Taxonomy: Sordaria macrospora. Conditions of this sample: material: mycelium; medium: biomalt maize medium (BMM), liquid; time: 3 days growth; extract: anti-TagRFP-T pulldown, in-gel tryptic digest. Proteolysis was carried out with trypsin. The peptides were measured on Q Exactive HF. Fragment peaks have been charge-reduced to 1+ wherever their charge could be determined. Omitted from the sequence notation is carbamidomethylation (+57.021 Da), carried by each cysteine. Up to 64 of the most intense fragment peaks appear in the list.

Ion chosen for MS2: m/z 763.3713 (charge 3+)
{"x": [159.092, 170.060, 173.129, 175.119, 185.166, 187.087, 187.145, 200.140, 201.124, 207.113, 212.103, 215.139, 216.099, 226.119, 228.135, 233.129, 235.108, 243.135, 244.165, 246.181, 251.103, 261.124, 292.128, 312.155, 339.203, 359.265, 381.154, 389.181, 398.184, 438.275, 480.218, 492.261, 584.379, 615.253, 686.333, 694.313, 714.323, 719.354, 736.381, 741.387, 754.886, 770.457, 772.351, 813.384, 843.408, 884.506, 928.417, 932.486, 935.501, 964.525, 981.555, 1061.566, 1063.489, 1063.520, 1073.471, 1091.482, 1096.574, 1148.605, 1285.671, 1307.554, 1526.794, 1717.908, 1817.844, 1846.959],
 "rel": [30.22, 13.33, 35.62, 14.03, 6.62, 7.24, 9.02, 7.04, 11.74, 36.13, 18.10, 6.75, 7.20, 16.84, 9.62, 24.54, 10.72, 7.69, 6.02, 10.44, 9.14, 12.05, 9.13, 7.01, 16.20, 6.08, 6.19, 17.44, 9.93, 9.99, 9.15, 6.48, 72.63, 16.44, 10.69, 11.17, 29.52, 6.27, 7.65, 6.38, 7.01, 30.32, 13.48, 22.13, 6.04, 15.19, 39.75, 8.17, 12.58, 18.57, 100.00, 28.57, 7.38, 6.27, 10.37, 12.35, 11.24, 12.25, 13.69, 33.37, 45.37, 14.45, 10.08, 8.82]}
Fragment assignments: {"imm W": 159.092, "a2": 207.113, "PN internal": 212.103, "PQ internal": 226.119, "b2": 235.108, "y4^2+": 244.165, "y2": 246.181, "b3": 292.128, "PQI internal": 339.203, "y3": 359.265, "GADH internal": 381.154, "PNW internal": 398.184, "PQIV internal": 438.275, "y5": 584.379, "b6": 615.253, "b7": 714.323, "PNWPQI internal": 736.381, "y6": 770.457, "b8": 813.384, "y7": 884.506, "b9": 928.417, "y8-17": 964.525, "y8": 981.555, "a10": 1063.489, "b10-18": 1073.471, "b10": 1091.482, "y9": 1096.574, "b12": 1307.554}
Best candidate: SFGADHVVDYTDPNWPQIVK, probability 99%
Formula: C105H150N26O32
Theoretical neutral mass: 2287.0909 Da
Precursor error: +0.5 ppm
From protein: Enoyl reductase (ER) domain-containing protein (SMACR_01624, A0A8S9A326)
Residues: 184-203
Precursor neutral mass: 2287.092 Da